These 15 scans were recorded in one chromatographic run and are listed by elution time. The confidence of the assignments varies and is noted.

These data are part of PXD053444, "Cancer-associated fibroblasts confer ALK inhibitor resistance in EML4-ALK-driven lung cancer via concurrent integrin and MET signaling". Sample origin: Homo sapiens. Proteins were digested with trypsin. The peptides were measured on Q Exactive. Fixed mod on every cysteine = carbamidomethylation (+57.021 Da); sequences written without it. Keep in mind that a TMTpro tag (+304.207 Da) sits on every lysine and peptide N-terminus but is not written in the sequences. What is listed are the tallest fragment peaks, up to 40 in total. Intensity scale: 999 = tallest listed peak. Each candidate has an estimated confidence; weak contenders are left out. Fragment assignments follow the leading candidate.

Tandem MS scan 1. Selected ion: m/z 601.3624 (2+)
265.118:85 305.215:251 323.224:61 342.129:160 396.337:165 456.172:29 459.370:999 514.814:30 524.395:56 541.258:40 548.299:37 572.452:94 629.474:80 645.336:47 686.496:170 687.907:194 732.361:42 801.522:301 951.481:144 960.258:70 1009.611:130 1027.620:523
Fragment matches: no assignments
Putative peptide: none found
Neutral mass: 1200.710 Da

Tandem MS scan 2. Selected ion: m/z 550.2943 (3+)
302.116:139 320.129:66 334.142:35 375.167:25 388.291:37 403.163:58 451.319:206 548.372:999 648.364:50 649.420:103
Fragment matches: 451.32 [y1 +K], 548.37 [y2 +P], 649.42 [y3 +T]
Putative peptide: DWCFSTPK
Reliability: 70%
Not ruled out: n/a
Neutral mass: 1647.861 Da

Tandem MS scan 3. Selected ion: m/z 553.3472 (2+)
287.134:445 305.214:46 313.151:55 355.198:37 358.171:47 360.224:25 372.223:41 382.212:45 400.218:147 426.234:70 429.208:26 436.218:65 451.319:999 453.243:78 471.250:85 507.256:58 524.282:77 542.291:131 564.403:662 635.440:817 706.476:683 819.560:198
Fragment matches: no assignments
Putative peptide: unknown
Neutral mass: 1104.680 Da

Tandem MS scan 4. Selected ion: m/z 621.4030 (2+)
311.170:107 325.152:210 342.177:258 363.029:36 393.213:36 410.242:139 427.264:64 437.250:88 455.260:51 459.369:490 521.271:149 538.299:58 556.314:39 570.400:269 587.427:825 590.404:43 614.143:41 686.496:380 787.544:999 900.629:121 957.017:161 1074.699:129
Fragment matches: no assignments
Putative peptide: not identified
Neutral mass: 1240.791 Da

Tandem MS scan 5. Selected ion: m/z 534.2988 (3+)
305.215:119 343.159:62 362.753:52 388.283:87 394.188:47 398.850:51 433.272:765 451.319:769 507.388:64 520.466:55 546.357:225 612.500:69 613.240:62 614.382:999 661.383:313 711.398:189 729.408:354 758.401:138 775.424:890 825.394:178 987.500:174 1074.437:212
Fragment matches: 451.32 [y1 +K], 614.38 [y2 +Y], 729.41 [y3 +D], 433.27 [b1 +Q], 546.36 [b2 +I], 661.38 [b3 +D], 775.42 [b4 +N], 987.50 [b6 +PD], 711.40 [y3-H2O], 758.40 [b4-NH3], 343.16 [internal IDN], 305.22 [cleaved tag]
Putative peptide: QIDNPDYK
Reliability: 99%
Not ruled out: n/a
Calculated mass: 1599.8754 Da | Organism: Homo sapiens | Neutral mass: 1599.875 Da

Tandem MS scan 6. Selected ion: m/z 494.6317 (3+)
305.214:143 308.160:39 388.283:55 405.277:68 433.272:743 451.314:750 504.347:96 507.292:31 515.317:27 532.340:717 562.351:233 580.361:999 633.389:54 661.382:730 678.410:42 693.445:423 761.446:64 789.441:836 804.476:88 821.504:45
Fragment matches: 580.36 [y2 +EK], 693.45 [y3 +L], 821.50 [y4 +Q], 433.27 [b1 +Q], 532.34 [b2 +V], 661.38 [b3 +E], 789.44 [b4 +Q], 562.35 [y2-H2O], 804.48 [y4-NH3], 515.32 [b2-NH3], 405.28 [a1], 504.35 [a2], 633.39 [a3], 761.45 [a4], 305.21 [cleaved tag]
Putative peptide: QVEQLEK
Reliability: 99%
Not ruled out: n/a
Calculated mass: 1480.8746 Da | Organism: Homo sapiens | Neutral mass: 1480.873 Da

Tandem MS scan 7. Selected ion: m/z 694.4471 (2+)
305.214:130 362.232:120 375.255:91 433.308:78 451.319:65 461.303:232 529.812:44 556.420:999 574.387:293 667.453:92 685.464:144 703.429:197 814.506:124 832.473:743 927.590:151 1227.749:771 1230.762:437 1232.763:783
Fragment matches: 451.32 [y1 +K], 814.51 [y4 +SIY], 927.59 [y5 +L], 362.23 [b1 +G], 461.30 [b2 +V], 574.39 [b3 +L], 433.31 [a2], 305.21 [cleaved tag]
Putative peptide: GVLSIYK
Reliability: 70%
Not ruled out: n/a
Neutral mass: 1386.880 Da

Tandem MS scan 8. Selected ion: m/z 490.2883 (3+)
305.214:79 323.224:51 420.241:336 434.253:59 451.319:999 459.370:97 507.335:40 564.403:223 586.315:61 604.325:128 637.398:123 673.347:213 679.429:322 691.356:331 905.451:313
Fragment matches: 451.32 [y1 +K], 564.40 [y2 +I], 679.43 [y3 +D], 420.24 [b1 +D], 604.33 [b3 +PS], 691.36 [b4 +S], 905.45 [b6 +VD], 586.32 [b3-H2O], 673.35 [b4-H2O], 305.21 [cleaved tag]
Putative peptide: DPSSVDIK
Reliability: 99%
Not ruled out: n/a
Calculated mass: 1467.8430 Da | Organism: Homo sapiens | Neutral mass: 1467.843 Da

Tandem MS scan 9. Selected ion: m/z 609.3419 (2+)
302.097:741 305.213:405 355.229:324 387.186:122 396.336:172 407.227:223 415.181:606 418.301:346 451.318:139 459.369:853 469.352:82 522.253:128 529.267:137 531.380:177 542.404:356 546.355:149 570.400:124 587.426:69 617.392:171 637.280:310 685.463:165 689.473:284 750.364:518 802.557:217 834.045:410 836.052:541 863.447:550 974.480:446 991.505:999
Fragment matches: no assignments
Putative peptide: unidentified
Neutral mass: 1216.669 Da

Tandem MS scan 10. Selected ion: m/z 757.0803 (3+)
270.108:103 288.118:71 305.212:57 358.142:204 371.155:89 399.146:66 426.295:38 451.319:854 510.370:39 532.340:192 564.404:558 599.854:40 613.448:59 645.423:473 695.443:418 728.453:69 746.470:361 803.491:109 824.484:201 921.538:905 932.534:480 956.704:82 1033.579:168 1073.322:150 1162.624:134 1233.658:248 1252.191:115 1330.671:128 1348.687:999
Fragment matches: 451.32 [y1 +K], 564.40 [y2 +I], 695.44 [y3 +M], 824.48 [y4 +E], 921.54 [y5 +P], 532.34 [b2 +NL], 645.42 [b3 +L], 746.47 [b4 +T], 803.49 [b5 +G], 932.53 [b6 +E], 1033.58 [b7 +T], 1162.62 [b8 +E], 1233.66 [b9 +A], 1348.69 [b10 +D], 728.45 [b4-H2O], 1330.67 [b10-H2O], 270.11 [internal TGE-H2O], 288.12 [internal TGE], 358.14 [internal PEM], 305.21 [cleaved tag]
Putative peptide: NLLTGETEADPEMIK
Reliability: 99%
Not ruled out: n/a
Calculated mass: 2268.2168 Da | Organism: Homo sapiens | Neutral mass: 2268.219 Da

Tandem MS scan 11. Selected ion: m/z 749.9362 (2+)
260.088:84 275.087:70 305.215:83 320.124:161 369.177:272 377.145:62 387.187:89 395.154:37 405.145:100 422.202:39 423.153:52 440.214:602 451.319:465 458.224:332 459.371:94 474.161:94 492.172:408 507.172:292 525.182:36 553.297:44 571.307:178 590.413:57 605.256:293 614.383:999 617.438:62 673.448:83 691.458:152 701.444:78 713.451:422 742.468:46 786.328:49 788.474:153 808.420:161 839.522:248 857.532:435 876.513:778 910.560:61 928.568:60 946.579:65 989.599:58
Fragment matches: no assignments
Putative peptide: unassigned
Neutral mass: 1497.858 Da

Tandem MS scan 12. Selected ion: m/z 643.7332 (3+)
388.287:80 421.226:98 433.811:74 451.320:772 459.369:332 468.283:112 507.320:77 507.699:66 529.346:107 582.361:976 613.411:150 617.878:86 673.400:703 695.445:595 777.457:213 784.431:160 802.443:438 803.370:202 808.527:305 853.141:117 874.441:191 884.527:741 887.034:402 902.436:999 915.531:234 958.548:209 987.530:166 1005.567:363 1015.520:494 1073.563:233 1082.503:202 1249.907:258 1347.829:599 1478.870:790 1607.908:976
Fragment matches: 451.32 [y1 +K], 582.36 [y2 +M], 695.45 [y3 +L], 808.53 [y4 +L], 468.28 [b1 +Y], 617.88 [b8^2+], 1347.83 [b9 +L], 1478.87 [b10 +M], 777.46 [b4-NH3], 1005.57 [b6-NH3]
Putative peptide: YGRIVEVLLMK
Reliability: 99%
Not ruled out: n/a
Calculated mass: 1928.1778 Da | Neutral mass: 1928.178 Da

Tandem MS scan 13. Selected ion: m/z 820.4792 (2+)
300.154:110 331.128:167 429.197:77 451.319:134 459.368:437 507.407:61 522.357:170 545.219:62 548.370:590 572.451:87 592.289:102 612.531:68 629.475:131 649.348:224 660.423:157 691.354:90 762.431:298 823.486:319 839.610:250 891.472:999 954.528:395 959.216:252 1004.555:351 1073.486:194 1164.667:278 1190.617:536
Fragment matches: no assignments
Putative peptide: no peptide assigned
Neutral mass: 1638.944 Da

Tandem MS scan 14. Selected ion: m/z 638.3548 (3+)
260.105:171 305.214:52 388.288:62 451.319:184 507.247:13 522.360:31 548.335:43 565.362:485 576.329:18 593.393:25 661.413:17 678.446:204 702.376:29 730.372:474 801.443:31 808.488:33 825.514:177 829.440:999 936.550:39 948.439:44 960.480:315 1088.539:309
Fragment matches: 451.32 [y1 +K], 565.36 [y2 +N], 678.45 [y3 +L], 825.51 [y4 +F], 730.37 [b3 +FDY], 829.44 [b4 +V], 960.48 [b5 +M], 1088.54 [b6 +Q], 548.34 [y2-NH3], 661.41 [y3-NH3], 808.49 [y4-NH3], 936.55 [y5-NH3], 702.38 [a3], 801.44 [a4], 260.11 [internal MQ], 305.21 [cleaved tag]
Putative peptide: FDYVMQFLNK
Reliability: 99%
Not ruled out: n/a
Calculated mass: 1912.0414 Da | Organism: Homo sapiens | Neutral mass: 1912.043 Da

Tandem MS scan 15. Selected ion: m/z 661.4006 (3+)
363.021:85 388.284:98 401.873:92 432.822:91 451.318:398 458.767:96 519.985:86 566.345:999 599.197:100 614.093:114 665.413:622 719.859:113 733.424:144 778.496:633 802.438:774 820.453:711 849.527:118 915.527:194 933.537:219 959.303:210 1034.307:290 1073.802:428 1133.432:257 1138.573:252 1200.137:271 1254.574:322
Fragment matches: 451.32 [y1 +K], 566.35 [y2 +D], 665.41 [y3 +V], 778.50 [y4 +L], 849.53 [y5 +A], 733.42 [b4], 820.45 [b5 +S], 933.54 [b6 +I], 802.44 [b5-H2O], 915.53 [b6-H2O]
Putative peptide: MSPLSIVTALVDK
Reliability: 99%
Not ruled out: n/a
Calculated mass: 1981.1779 Da | Organism: Homo sapiens | Neutral mass: 1981.180 Da